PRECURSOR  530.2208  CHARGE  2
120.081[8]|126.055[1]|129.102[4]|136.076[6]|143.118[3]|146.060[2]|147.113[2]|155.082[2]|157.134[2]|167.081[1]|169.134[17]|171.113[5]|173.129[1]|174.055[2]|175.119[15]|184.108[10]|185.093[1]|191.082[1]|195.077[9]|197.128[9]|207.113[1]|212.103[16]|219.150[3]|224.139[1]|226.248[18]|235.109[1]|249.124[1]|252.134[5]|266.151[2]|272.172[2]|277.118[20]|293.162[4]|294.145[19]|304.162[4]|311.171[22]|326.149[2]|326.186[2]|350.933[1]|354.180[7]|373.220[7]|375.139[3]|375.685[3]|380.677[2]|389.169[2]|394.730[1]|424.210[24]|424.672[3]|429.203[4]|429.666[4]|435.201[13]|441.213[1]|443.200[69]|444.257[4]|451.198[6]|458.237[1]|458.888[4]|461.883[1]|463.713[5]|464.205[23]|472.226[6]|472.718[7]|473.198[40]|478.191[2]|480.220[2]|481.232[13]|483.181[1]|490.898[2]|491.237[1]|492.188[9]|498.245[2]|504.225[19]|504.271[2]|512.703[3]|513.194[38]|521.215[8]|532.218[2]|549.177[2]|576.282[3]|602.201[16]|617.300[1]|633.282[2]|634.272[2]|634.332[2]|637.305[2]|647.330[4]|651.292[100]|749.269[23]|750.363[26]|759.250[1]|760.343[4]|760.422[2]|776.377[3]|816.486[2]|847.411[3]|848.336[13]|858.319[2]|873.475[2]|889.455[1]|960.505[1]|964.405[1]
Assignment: NPVFS(ph)MER, secure
PTMs: phosphorylation on S5
Calculated monoisotopic mass: 1058.4256 Da
Precursor error: +1.3 ppm
Share of listed intensity explained: 56%
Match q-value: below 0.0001
Assignments:
y1+ +R	175.119
y2+ +E	304.162
y3+ +M	435.201
y4+ +S(ph)	602.201
y5+ +F	749.269
y5++	375.139
y6+ +V	848.336
y6++	424.672
y7++ +P	473.198
b2+ +NP	212.103
b3+ +V	311.171
b4+ +F	458.237
y4-H3PO4+	504.225
y5-H3PO4+	651.292
y5-H3PO4++	326.149
y6-H3PO4+	750.363
y6-H3PO4++	375.685
y7-H3PO4+	847.411
y7-H3PO4++	424.210
b2-NH3+	195.077
b3-H2O+	293.162
b3-NH3+	294.145
b4-NH3+	441.213
a2+	184.108
precursor-H3PO4++	481.232
precursor-H2O++	521.215
int PV-CO	169.134
int PV	197.128
imm F	120.081

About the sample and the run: Taxon: Arabidopsis thaliana. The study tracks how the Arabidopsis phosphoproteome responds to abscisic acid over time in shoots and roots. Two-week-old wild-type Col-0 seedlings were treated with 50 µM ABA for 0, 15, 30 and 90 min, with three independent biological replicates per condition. Sample conditions: strain: Col-0; genotype: wild type; material: shoot; treatment: abscisic acid (ABA); dose: 50 µM; time: 90 min; extract: phosphopeptide enrichment (HAMMOC). Digestion protease: trypsin. Spectra were recorded on Q Exactive using HCD fragmentation.